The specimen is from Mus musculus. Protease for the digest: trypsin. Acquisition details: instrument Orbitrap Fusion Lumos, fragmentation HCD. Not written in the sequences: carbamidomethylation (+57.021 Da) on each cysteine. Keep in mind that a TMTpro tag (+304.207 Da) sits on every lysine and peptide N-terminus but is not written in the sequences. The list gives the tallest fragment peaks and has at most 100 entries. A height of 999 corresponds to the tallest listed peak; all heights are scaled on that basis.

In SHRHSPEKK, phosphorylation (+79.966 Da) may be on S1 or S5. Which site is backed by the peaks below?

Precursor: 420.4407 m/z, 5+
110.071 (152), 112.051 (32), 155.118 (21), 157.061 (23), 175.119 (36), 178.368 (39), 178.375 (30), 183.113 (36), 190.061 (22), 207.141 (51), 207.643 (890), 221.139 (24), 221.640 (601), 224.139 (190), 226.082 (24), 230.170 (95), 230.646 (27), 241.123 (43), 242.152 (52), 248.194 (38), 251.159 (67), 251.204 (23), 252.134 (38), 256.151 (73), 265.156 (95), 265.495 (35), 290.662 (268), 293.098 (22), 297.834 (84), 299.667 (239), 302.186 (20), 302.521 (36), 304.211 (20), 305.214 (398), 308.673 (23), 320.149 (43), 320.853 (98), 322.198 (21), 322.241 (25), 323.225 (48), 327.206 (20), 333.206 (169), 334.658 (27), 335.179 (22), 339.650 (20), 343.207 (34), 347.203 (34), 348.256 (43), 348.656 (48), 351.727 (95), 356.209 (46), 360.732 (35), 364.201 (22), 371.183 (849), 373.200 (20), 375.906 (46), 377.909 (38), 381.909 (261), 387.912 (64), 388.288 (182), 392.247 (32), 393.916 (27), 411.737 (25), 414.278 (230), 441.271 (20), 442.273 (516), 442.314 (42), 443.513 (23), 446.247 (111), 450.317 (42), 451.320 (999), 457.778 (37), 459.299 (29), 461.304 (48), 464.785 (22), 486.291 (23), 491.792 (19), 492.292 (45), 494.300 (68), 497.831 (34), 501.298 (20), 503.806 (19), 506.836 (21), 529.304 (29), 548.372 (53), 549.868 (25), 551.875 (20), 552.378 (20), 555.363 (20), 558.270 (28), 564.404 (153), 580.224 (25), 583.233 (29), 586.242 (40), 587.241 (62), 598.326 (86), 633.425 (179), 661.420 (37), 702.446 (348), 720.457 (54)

The modification lies on S5, hence SHRHS[+79.9663]PEKK. Localization to S5 is in line with b(2)^2+ at 265.156, b(3)^2+ at 343.207 and b(1) at 392.247; localization to S1 is not.

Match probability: 0.99
Assignments:
mz,ion
110.07,immonium H
256.15,b(2)-18^2+
265.16,b(2)^2+
305.21,cleaved tag
343.21,b(3)^2+
392.25,b(1)
411.74,b(4)^2+
442.31,y(2)^2+
446.25,b(5)-98^2+
451.32,y(1)
497.83,y(3)-18^2+
506.84,y(3)^2+
529.30,b(2)
555.36,y(4)^2+